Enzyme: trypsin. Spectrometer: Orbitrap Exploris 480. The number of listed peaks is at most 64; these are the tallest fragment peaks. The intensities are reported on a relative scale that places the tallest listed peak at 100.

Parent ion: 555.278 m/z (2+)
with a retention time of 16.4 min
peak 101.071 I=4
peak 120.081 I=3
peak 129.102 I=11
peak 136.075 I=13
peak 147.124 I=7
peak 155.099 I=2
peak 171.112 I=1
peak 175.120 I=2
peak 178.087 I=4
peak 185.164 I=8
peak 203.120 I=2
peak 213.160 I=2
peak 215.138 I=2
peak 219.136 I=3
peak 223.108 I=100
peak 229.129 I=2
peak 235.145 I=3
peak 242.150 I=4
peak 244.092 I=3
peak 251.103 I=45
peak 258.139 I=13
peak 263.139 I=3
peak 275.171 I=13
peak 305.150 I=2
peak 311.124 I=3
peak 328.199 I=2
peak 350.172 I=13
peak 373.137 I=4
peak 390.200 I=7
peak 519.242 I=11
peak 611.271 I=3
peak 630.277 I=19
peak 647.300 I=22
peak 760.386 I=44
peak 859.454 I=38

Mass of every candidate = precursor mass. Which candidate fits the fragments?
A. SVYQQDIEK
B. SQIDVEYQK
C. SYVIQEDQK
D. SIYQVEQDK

Answer: C (SYVIQEDQK). Matched b and y ions by option: 2 for A, 1 for B, 8 for C and 2 for D.

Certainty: 99%
Annotated peaks: 275.171 -> y2, 390.200 -> y3, 519.242 -> y4, 647.300 -> y5, 760.386 -> y6, 859.454 -> y7, 251.103 -> b2, 350.172 -> b3, 129.102 -> y1-H2O, 630.277 -> y5-NH3, 223.108 -> a2, 185.164 -> internal VI-CO, 213.160 -> internal VI, 235.145 -> internal YV-CO, 242.150 -> internal IQ, 244.092 -> internal DQ, 263.139 -> internal YV, 373.137 -> internal QED, 101.071 -> Q immonium, 136.075 -> Y immonium